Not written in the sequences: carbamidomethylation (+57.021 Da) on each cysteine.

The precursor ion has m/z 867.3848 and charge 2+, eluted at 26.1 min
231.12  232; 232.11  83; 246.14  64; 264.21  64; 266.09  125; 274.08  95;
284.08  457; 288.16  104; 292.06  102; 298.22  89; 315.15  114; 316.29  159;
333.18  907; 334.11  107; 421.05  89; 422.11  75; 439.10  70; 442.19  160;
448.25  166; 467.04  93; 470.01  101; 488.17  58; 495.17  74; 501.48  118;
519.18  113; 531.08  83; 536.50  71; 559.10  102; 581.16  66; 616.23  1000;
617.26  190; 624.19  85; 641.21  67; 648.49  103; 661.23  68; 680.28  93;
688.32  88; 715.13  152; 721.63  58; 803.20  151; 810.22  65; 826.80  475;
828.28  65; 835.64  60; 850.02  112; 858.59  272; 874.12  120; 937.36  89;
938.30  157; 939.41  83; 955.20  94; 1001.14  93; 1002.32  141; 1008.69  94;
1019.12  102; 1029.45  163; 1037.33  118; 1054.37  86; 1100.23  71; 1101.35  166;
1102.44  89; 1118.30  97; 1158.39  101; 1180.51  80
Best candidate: QYM[Oxidation]HEGEQVPADWK
Assignment confidence: confident
PTMs: oxidation on M3; Elemental formula: C76H108N20O25S; Calculated monoisotopic mass: 1732.7515 Da; Explained intensity: 46%; Backbone bonds with an ion: 8 of 13; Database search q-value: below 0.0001; From protein: Acetolactate synthase (alsS, Q04789); Location: 357-370; Species: Bacillus subtilis; Neutral mass: 1732.755 Da; Order taken from the database: Q1-Y2, G6-V9, W13-K14
Explained peaks: y5 (616.23), y2 (333.18), p-H2O(2+) (858.59), y5+i (617.26), b9-NH3 (1101.35), y3 (448.25), y9 (1029.45), b8-NH3 (1002.32), y2-H2O (315.15), y4 (519.18), y11(2+) (648.49), b2 (292.06), b4-NH3 (559.10), y10 (1158.39), b9 (1118.30), b2-H2O (274.08), b9-NH3+i (1102.44), b3-H2O (421.05), b3 (439.10), a2 (264.21), y12(2+) (721.63)

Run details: Taxonomy: Bacillus subtilis subsp. subtilis NCIB 3610 = ATCC 6051 = DSM 10. Sample details: strain: NCIB 3610; material: pellicle biofilm cells; time: 28 h. Proteins were digested with trypsin. Fragmentation by HCD. Fragment tolerance: 0.5 m/z.